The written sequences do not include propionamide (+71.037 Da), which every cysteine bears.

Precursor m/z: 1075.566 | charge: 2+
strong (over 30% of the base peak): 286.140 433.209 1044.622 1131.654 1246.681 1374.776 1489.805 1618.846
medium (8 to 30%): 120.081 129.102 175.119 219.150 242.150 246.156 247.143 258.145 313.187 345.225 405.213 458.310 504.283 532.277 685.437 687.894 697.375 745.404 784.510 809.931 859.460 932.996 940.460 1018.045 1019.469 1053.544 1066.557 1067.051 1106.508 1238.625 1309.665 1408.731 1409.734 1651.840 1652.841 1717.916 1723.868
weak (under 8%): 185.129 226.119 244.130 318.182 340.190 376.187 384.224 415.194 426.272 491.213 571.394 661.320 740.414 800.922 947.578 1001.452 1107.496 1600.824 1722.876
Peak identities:
175.119 y1 +R
246.156 y2 +A
345.225 y3 +V
458.310 y4 +L
571.394 y5 +L
685.437 y6 +N
784.510 y7 +V
1044.622 y9 +PY
1131.654 y10 +S
1246.681 y11 +D
1374.776 y12 +K
687.894 y12 2+
1489.805 y13 +D
745.404 y13 2+
1618.846 y14 +E
809.931 y14 2+
1717.916 y15 +V
859.460 y15 2+
932.996 y16 2+ +F
1018.045 y18 2+ +GL
286.140 b3 +DGL
433.209 b4 +F
532.277 b5 +V
661.320 b6 +E
1019.469 b9 +DKD
1106.508 b10 +S
1600.824 y14-H2O
800.922 y14-H2O 2+
415.194 b4-H2O
1001.452 b9-H2O
258.145 a3
405.213 a4
504.283 a5
1066.557 p-H2O 2+
1067.051 p-NH3 2+
219.150 int(FV-CO)
244.130 int(DK)
247.143 int(FV)
318.182 int(GLF)
376.187 int(FVE)
491.213 int(FVED)
120.081 immonium F
Candidates:
1) DGLFVEDKDSPYVNLLVAR, probability 0.50
2) DGLFVEDKDSPYVNILVAR, probability 0.50
Observed mass: 2149.117 Da

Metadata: Digest: trypsin. Tandem mass spectra were obtained on Q Exactive.